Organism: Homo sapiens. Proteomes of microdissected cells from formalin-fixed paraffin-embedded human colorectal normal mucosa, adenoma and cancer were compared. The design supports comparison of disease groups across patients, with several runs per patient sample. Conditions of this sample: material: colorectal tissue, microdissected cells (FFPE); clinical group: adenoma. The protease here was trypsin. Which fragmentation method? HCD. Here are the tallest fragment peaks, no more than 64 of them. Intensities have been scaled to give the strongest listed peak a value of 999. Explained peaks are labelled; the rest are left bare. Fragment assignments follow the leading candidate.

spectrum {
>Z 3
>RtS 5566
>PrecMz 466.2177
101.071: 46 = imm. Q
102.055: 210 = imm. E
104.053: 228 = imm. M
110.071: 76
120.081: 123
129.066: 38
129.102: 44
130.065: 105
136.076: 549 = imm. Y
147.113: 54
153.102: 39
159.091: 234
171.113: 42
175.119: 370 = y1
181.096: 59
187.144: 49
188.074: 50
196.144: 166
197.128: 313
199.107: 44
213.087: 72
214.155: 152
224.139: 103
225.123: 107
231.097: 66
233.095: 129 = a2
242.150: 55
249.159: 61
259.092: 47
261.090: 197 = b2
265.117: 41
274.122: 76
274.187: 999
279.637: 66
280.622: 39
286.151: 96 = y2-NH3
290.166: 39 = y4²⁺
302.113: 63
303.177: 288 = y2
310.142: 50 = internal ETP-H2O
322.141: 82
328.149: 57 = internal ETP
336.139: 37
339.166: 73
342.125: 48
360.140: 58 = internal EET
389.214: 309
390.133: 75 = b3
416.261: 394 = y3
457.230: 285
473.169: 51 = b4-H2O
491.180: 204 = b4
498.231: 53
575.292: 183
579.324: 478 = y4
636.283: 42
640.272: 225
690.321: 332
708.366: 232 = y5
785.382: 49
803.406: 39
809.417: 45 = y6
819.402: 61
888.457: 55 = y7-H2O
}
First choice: MEETPTEYLQR
Confidence: 0.99
Mods: none
Elemental formula: C59H93N15O22S
Matched intensity: 43%
Organism: Homo sapiens
Measured neutral mass: 1395.631 Da
Order taken from the database: M1-E2